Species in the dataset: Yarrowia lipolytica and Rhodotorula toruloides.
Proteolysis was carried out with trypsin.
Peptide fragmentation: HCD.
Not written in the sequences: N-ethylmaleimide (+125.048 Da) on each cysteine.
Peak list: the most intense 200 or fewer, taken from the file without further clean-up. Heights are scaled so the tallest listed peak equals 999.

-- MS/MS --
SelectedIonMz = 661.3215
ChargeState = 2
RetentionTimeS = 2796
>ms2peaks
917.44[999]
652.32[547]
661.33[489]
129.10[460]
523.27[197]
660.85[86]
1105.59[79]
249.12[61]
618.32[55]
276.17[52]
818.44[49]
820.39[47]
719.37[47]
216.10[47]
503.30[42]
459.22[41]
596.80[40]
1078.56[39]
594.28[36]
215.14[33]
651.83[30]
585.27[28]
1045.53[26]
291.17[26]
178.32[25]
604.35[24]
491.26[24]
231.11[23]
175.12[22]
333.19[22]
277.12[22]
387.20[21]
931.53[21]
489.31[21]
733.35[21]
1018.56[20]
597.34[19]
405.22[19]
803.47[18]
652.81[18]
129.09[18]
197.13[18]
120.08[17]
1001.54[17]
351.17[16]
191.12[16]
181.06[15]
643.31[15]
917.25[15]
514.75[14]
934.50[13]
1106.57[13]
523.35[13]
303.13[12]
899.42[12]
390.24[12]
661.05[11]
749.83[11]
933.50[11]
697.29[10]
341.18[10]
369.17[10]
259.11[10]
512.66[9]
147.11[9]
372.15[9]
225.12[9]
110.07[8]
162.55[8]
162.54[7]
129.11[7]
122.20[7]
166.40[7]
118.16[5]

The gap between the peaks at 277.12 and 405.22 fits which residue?
The spacing comes out at 128.10. That corresponds to lysine (K), residue mass 128.09.

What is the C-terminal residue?
It is arginine (R).

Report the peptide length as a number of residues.
12 amino acid residues.

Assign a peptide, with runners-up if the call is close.
EFKPSDDAVASR
Probability correct: 99%
Other candidates: nothing close

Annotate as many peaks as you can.
175.12: y1 | 333.19: y3 | 503.30: y5 | 618.32: y6 | 733.35: y7 | 820.39: y8 | 917.44: y9 | 459.22: y9^2+ | 1045.53: y10 | 523.27: y10^2+ | 596.80: y11^2+ | 277.12: b2 | 405.22: b3 | 899.42: y9-18 | 514.75: y10-17^2+ | 259.11: b2-18 | 387.20: b3-18 | 249.12: a2 | 652.32: precursor-18^2+ | 652.81: precursor-17^2+ | 661.33: precursor^2+ | 276.17: int. FK | 120.08: Imm-F | 129.11: Imm-R